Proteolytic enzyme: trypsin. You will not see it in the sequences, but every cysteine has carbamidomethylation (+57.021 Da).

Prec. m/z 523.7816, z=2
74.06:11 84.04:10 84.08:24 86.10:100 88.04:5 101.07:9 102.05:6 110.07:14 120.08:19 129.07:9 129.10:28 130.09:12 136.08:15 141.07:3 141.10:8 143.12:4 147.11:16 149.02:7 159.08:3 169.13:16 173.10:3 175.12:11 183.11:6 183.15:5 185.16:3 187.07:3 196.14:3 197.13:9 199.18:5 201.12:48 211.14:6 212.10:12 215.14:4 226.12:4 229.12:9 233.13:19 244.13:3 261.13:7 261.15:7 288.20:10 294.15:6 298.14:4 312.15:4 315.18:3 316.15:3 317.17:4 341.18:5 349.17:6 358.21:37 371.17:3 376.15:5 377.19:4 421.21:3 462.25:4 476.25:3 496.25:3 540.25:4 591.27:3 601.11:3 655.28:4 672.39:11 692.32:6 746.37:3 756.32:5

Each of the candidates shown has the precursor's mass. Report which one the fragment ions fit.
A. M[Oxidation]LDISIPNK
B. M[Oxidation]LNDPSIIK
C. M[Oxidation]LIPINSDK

A, i.e. M[Oxidation]LDISIPNK. Count the b and y ions that match: 5 for A, 3 for B and 3 for C.

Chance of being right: 0.99
Peak annotations: [(84.08, "imm K-NH3"), (86.10, "imm L/I"), (88.04, "imm D"), (129.10, "y1-H2O"), (130.09, "y1-NH3"), (147.11, "y1"), (197.13, "b2-CH4SO"), (233.13, "a2"), (244.13, "y2-NH3"), (261.13, "b2"), (261.15, "y2"), (298.14, "internal-DIS-H2O"), (312.15, "b3-CH4SO"), (316.15, "internal-DIS"), (341.18, "y3-NH3"), (358.21, "y3"), (376.15, "b3")]